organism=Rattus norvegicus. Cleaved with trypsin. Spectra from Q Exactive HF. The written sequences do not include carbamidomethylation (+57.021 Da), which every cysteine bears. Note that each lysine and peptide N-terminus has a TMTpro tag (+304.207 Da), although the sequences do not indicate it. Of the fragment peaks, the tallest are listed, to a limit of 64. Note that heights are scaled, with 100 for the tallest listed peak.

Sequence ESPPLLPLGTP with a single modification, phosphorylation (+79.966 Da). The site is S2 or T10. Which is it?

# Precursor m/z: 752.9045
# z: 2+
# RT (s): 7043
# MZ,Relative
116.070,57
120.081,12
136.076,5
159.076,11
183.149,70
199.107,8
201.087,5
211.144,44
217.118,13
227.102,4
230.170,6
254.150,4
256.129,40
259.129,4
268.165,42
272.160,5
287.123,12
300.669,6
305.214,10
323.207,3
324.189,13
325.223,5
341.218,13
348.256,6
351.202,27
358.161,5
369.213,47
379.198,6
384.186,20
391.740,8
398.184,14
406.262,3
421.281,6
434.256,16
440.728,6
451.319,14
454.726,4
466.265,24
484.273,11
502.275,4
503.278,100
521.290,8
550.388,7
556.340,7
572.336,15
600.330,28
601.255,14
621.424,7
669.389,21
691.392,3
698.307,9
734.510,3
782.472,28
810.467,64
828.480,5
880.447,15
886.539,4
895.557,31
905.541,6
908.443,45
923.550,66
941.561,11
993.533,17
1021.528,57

The site is S2: ES[Phospho]PPLLPLGTP. It is S2, and not T10, that fits b2 at 601.255, b5 at 908.443 and b6 at 1021.528.

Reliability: 99%
Annotated peaks: {"503.278": "b2-98", "183.149": "int(PL-28)", "923.550": "b6-98", "810.467": "b5-98", "116.070": "y1", "1021.528": "b6", "369.213": "y4-18", "908.443": "b5", "211.144": "int(PL)", "268.165": "int(PLG)", "256.129": "y3-18", "600.330": "b3-98", "466.265": "y5-18", "993.533": "a6", "434.256": "b1", "880.447": "a5", "601.255": "b2", "217.118": "y2", "159.076": "int(GT)", "484.273": "y5", "305.214": "whole tag", "698.307": "b3", "199.107": "y2-18", "421.281": "int(PPLL)", "272.160": "int(LGT)", "254.150": "int(LGT-18)", "886.539": "y9-18", "406.262": "a1"}